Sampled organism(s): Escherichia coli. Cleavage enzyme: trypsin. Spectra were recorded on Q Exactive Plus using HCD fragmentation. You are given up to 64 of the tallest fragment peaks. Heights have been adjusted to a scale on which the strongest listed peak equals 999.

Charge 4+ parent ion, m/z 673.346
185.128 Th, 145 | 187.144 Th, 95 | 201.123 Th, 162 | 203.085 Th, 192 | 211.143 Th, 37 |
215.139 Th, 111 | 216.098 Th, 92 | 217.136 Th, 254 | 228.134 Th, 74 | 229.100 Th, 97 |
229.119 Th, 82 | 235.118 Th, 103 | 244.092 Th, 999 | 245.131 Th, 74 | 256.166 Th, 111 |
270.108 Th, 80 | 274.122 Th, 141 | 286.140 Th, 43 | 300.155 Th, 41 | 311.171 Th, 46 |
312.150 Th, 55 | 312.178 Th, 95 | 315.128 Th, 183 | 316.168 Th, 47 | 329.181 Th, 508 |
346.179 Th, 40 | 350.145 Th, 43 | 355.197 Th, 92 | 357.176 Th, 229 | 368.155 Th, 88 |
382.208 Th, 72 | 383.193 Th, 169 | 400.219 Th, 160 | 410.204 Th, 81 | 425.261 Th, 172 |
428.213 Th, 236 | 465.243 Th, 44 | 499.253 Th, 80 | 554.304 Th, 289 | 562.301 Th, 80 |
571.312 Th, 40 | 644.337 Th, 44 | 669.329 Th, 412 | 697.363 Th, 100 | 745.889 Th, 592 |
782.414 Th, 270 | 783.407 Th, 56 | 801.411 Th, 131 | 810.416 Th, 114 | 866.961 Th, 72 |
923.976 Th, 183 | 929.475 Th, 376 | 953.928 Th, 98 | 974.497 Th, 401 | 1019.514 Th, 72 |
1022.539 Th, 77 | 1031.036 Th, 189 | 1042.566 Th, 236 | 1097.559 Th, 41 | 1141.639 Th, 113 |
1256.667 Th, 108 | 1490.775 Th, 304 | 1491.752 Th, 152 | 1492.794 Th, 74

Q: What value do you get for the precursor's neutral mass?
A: The value is 2689.355 Da, the product of (m/z − 1.00728) and 4.

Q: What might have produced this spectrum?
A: AGDLAAMLTNLEPHDVLFIDEIHR
P(correct): 0.99

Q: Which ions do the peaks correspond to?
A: b(3)+ at 244.092 | y(12)++ at 745.889 | a(4)+ at 329.181 | y(5)+ at 669.329 | y(16)++ at 974.497 | y(7)+ at 929.475 | y(12)+ at 1490.775 | y(4)+ at 554.304 | y(6)+ at 782.414 | int ML-CO at 217.136 | b(5)+ at 428.213 | y(8)+ at 1042.566 | b(4)+ at 357.176 | int AM at 203.085 | y(17)++ at 1031.036 | y(15)++ at 923.976 | y(3)+ at 425.261 | y(6)-NH3++ at 383.193 | int DL-CO at 201.123 | a(5)+ at 400.219 | int LA at 185.128 | int AAM at 274.122 | y(13)-H2O++ at 801.411 | y(13)++ at 810.416 | y(9)+ at 1141.639 | int LT at 215.139 | int LAA at 256.166 | y(10)+ at 1256.667 | int PH at 235.118 | y(11)++ at 697.363 | int LT-CO at 187.144 | y(2)+ at 312.178 | a(3)+ at 216.098 | int DL at 229.119 | b(5)-H2O+ at 410.204 | int PHDVL at 562.301 | b(6)+ at 499.253 | y(17)-NH3++ at 1022.539 | int ML at 245.131 | int NL at 228.134 | y(14)++ at 866.961 | int AML at 316.168 | y(7)++ at 465.243 | int GDL at 286.140 | int PHD at 350.145 | int DLA at 300.155 | int MLT at 346.179

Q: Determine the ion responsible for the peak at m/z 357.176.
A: What appears at m/z 357.176 is b(4)+, namely the first 4 residues (AGDL), charge 1+.

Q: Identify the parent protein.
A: Holliday junction branch migration complex subunit RuvB (ruvB, P0A813), residues 94 to 117.

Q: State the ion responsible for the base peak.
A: m/z 244.092 is labelled b(3)+, which refers to the first 3 residues (AGD), charge 1+.

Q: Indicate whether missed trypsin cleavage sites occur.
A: The peptide contains none.